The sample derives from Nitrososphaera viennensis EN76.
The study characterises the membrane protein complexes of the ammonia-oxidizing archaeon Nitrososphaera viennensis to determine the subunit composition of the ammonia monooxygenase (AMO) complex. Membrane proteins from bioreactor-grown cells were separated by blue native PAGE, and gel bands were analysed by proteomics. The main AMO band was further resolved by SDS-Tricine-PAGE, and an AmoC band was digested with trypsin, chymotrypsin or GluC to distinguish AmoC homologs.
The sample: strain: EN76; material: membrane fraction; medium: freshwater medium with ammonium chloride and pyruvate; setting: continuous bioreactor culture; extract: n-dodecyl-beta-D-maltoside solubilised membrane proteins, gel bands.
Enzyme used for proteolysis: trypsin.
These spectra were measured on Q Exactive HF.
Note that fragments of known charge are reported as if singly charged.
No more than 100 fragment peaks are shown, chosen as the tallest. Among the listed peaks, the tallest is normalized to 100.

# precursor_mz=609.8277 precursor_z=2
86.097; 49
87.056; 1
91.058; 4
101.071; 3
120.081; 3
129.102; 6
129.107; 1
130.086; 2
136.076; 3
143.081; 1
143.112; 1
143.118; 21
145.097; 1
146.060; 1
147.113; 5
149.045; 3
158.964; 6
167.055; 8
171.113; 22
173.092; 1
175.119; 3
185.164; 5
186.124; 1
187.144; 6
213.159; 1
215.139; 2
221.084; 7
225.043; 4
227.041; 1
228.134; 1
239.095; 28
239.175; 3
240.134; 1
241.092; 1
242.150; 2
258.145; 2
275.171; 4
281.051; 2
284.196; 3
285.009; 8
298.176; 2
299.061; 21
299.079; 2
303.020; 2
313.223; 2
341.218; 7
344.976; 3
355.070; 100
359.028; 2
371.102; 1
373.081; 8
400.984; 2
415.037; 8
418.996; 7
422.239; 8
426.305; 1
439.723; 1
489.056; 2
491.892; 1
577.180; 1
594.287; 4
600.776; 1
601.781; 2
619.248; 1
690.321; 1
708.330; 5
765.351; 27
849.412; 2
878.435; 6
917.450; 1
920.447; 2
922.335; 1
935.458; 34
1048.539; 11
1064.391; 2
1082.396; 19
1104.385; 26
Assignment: AVIGLGNGDFQK (prob. 0.99)
Mods: none; Calculated mass: 1217.6404 Da; Precursor error: +0.3 ppm; Share of listed intensity explained: 41%; From protein: ABC uptake transporter, substrate-binding protein (NVIE_024150, A0A060HND3); Protein positions: 67-78; Protein's organism: Nitrososphaera viennensis; Precursor neutral mass: 1217.641 Da; Termini: one end was not made by the enzyme; Residues whose order the peaks leave open: A1-V2, G8-D9
Fragment annotation:
* 147.113 = y1
* 275.171 = y2
* 422.239 = y3
* 594.287 = y5
* 708.330 = y6
* 765.351 = y7
* 878.435 = y8
* 439.723 = y8++
* 935.458 = y9
* 1048.539 = y10
* 171.113 = b2
* 284.196 = b3
* 341.218 = b4
* 129.102 = y1-H2O
* 130.086 = y1-NH3
* 258.145 = y2-NH3
* 690.321 = y6-H2O
* 917.450 = y9-H2O
* 143.118 = a2
* 313.223 = a4
* 228.134 = int GLG
* 86.097 = immonium L/I
* 87.056 = immonium N
* 101.071 = immonium Q
* 120.081 = immonium F